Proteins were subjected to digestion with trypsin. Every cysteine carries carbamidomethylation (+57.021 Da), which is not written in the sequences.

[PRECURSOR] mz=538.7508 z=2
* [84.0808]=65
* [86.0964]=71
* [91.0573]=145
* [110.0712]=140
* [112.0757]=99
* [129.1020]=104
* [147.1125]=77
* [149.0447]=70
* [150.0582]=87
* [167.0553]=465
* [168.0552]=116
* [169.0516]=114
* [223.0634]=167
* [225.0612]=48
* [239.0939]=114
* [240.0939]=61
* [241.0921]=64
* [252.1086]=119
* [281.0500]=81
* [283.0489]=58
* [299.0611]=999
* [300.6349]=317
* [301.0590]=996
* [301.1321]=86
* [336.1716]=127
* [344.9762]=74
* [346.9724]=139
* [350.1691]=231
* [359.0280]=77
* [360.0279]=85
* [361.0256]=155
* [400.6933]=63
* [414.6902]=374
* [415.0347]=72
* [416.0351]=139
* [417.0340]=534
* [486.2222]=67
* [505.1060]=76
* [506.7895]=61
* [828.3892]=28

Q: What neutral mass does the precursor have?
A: With 1.00728 as the proton mass, (m/z − 1.00728) × 2 = 1075.487 Da.

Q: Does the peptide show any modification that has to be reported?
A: No, none to report.

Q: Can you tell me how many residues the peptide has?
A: Peptide length = 9 residues.

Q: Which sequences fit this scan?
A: HNPHNVEVM 0.99

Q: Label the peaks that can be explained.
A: 110.0712 Imm-H | 150.0582 y1 | 252.1086 b2 | 300.6349 b5^2+ | 350.1691 b6^2+ | 414.6902 b7^2+ | 486.2222 b4

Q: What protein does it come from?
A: HugZ family heme oxygenase (HG562_01845, A0AAE7TS34, Helicobacter pylori), residues 142 to 150.

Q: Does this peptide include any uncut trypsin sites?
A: None were missed.